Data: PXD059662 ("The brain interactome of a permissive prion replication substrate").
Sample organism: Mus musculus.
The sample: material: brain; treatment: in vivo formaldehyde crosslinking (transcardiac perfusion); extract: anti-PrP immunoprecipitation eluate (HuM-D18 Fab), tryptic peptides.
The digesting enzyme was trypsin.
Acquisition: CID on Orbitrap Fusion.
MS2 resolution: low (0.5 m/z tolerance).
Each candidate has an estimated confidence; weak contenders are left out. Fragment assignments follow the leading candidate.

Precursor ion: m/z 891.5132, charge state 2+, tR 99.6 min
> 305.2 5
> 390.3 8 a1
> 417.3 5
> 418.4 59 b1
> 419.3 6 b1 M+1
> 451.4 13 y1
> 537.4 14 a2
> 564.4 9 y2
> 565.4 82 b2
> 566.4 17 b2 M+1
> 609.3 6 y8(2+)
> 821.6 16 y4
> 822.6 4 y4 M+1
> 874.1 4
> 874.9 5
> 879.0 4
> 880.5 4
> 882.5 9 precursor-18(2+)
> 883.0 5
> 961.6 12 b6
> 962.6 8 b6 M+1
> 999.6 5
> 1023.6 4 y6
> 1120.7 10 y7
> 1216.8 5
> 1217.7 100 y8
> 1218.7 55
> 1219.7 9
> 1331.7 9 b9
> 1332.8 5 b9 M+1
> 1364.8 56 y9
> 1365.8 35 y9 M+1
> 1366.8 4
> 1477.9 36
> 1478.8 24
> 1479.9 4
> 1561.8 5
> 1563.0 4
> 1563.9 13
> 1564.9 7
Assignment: (itraq8)-IFPPSDEQLK(itraq8) (confidence 0.99)
Modifications: an iTRAQ 8-plex tag on the N-terminus and an iTRAQ 8-plex tag on K10
Calculated monoisotopic mass: 1781.0185 Da
Precursor mass error: -3.7 ppm
Intensity explained: 70%
Cleavages seen: 7 of 9
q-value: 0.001
Neutral mass: 1781.012 Da
Cleavage: one end was not made by the enzyme
Order not shown by the fragments: S5-D6, E7-Q8